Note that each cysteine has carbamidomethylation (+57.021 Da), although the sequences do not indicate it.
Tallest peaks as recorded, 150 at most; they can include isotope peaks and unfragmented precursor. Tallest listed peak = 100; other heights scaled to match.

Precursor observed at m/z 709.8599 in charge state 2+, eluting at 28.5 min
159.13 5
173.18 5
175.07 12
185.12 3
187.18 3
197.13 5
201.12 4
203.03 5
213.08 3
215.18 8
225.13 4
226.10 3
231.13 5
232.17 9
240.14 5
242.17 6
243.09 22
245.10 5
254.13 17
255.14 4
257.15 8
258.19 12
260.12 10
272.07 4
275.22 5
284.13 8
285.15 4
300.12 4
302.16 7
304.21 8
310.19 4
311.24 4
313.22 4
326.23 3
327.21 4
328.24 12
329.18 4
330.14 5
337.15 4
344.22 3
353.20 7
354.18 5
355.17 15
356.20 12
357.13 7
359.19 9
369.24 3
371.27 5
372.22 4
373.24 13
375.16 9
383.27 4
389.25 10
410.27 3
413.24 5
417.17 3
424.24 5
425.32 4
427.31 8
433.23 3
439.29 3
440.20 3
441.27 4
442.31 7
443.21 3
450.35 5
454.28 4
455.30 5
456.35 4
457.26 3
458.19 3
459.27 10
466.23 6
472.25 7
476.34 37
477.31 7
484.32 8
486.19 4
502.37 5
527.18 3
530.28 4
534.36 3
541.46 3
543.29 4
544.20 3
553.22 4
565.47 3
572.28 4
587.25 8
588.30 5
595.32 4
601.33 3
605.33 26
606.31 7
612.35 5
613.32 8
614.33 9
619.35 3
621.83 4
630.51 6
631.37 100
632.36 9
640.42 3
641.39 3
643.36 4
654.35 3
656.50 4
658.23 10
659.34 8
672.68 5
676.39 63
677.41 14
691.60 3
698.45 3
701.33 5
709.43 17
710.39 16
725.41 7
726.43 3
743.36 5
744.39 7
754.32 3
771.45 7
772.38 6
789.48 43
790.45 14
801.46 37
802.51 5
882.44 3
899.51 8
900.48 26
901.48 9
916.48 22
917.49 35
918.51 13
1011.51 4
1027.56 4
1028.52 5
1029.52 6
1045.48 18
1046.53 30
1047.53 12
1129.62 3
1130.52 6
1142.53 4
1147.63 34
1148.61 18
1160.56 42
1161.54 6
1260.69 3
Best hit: ASLTEQLAESNQK - very high
Chemical formula: C58H99N17O24
Calculated mass: 1417.7049 Da
Precursor error: +0.3 ppm
Intensity explained: 41%
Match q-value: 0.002
Measured neutral mass: 1417.705 Da
Explained peaks: y2 275.22, y3 389.25, y4 476.34, y5 605.33, y6 676.39, y7 789.48, y8 917.49, y9 1046.53, y10 1147.63, y11 1260.69, b2 159.13, b4 373.24, b5 502.37, b7 743.36, y2-NH3 258.19, y3-H2O 371.27, y5-H2O 587.25, y7-H2O 771.45, y8-H2O 899.51, y8-NH3 900.48, y9-H2O 1028.52, y9-NH3 1029.52, y10-H2O 1129.62, b3-H2O 254.13, b4-H2O 355.17, b5-H2O 484.32, b6-H2O 612.35, b6-NH3 613.32, b7-H2O 725.41, y4-NH3 or y8 2+ 459.27, y4 iso1 477.31, y5 iso1 606.31, y6 iso1 677.41, y7 iso1 790.45, y8-NH3 iso1 901.48, y8 iso1 918.51, y9 iso1 1047.53, y10 iso1 1148.61

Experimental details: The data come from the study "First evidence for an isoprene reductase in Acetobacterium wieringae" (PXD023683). An anaerobic enrichment culture dominated by Acetobacterium wieringae (with a minor Comamonas sp.) was grown on H2/bicarbonate with or without isoprene to find proteins involved in isoprene reduction to methylbutene. Label-free comparative metaproteomics of replicate cultures from both conditions was combined with metagenome-assembled genomes. Pooled cell aggregates bead-beaten, 30 kDa filter washed, FASP with DTT/iodoacetamide and trypsin; nanoLC C18 30 min gradient, Orbitrap Fusion Lumos positive ESI data-dependent acquisition, label-free. Recorded for this sample: organism: enrichment culture (Acetobacterium wieringae and Comamonas sp.); material: cells; medium: H2/bicarbonate minimal medium; treatment: isoprene; time: 10 days. Proteins were digested with trypsin. Spectra from Orbitrap Fusion Lumos, fragmentation method HCD. Fragment tolerance: 0.5 m/z.